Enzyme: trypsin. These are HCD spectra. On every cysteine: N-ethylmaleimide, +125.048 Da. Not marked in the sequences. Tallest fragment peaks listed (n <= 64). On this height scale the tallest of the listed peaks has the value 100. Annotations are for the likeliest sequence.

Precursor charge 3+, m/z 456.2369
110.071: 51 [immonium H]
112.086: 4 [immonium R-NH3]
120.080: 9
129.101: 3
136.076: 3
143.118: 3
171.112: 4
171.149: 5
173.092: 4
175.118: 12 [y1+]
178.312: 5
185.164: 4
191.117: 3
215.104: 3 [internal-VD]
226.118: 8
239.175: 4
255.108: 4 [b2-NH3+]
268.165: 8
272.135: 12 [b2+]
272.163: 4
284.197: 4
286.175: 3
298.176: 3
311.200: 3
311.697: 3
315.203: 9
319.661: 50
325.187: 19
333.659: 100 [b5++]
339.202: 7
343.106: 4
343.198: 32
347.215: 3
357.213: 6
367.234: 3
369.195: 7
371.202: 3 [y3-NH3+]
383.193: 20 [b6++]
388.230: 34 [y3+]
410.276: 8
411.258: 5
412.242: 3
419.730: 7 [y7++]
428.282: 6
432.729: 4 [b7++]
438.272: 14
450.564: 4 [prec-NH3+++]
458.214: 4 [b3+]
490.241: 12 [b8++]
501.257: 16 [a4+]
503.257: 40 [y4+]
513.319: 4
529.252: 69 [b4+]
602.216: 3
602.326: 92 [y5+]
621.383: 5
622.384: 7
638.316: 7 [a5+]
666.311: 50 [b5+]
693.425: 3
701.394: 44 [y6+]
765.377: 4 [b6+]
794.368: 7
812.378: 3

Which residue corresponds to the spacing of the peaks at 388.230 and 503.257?
They sit 115.027 apart, and that matches aspartate (D) (residue mass 115.027).

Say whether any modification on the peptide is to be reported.
No, none.

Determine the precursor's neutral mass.
The expression (m/z − 1.00728) × 3 evaluates to 1365.689 Da.

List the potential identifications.
RDWAHVVDVNR
Reliability: secure

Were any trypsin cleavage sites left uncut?
The number of missed sites is 1: after R1.